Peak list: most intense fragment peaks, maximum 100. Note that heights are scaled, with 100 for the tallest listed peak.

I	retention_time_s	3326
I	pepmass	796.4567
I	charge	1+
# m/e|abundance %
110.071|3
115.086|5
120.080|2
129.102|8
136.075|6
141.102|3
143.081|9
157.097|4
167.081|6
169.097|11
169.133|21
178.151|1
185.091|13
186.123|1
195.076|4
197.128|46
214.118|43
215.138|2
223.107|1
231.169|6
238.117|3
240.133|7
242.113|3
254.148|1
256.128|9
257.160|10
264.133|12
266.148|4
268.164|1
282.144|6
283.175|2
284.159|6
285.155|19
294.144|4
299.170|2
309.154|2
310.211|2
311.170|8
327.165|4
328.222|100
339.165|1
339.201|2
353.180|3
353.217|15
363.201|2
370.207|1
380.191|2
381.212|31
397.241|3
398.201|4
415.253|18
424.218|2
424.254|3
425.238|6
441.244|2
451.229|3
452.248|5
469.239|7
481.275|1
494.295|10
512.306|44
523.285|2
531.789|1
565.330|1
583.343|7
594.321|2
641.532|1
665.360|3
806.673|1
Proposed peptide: AAAAPSPVL
P(correct): 0.99
Elemental formula: C36H61N9O11 | Theoretical neutral mass: 795.4491 Da | Intensity explained: 84% | Measured neutral mass: 795.449 Da | Order not shown by the fragments: none
Ion assignments: 115.086 -> a2, 141.102 -> internal-AP-28, 143.081 -> b2, 157.097 -> internal-PS-28, 167.081 -> internal-PS-18, 169.097 -> internal-AP, 169.133 -> internal-PV-28, 185.091 -> internal-PS, 186.123 -> a3, 197.128 -> internal-PV, 214.118 -> b3, 231.169 -> y2, 238.117 -> internal-APS-18, 240.133 -> internal-AAP, 256.128 -> internal-APS, 257.160 -> a4, 264.133 -> internal-PSP-18, 266.148 -> internal-SPV-18, 282.144 -> internal-PSP, 284.159 -> internal-SPV, 285.155 -> b4, 310.211 -> y3-18, 311.170 -> internal-AAAP, 327.165 -> internal-AAPS, 328.222 -> y3, 353.180 -> internal-APSP, 381.212 -> internal-PSPV, 397.241 -> y4-18, 415.253 -> y4, 441.244 -> a6, 451.229 -> b6-18, 469.239 -> b6, 494.295 -> y5-18, 512.306 -> y5, 565.330 -> y6-18, 583.343 -> y6, 665.360 -> b8

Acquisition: The spectra come from peptides that were not subjected to protease digestion. Measurements were performed with Orbitrap Fusion Lumos as the instrument.